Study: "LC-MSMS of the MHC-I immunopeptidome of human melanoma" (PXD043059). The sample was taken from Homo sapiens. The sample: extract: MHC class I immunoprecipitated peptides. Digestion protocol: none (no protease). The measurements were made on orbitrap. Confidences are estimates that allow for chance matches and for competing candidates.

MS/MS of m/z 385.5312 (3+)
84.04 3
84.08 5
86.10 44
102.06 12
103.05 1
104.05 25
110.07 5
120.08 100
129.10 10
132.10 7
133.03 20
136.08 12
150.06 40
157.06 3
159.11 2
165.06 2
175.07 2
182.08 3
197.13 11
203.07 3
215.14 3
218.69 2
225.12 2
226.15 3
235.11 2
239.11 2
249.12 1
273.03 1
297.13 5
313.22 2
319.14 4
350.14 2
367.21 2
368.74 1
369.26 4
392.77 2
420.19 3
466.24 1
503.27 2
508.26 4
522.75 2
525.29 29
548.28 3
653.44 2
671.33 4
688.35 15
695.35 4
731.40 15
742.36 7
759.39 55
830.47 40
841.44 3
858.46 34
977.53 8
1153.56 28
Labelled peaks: y1 +M 150.06, y2 +F 297.13, b4 525.29, b5 +Y 688.35, b6 +A 759.39, b7 +V 858.46, b8(2+) +F 503.27, b4-17 508.26, b5-17 671.33, b6-17 742.36, b7-17 841.44, a6 731.40, a7 830.47, int. YA 235.11, immonium M 104.05, immonium F 120.08, immonium Y 136.08
Likeliest peptide: RRPDYAVFM
Probability: 0.99
Next best: n/a
Calculated monoisotopic mass: 1153.5702 Da; Precursor error: +1.3 ppm; Cleavages seen: 5 of 8; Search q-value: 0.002; Source protein: Frizzled-8 (FZD8, Q9H461); Location: 579-587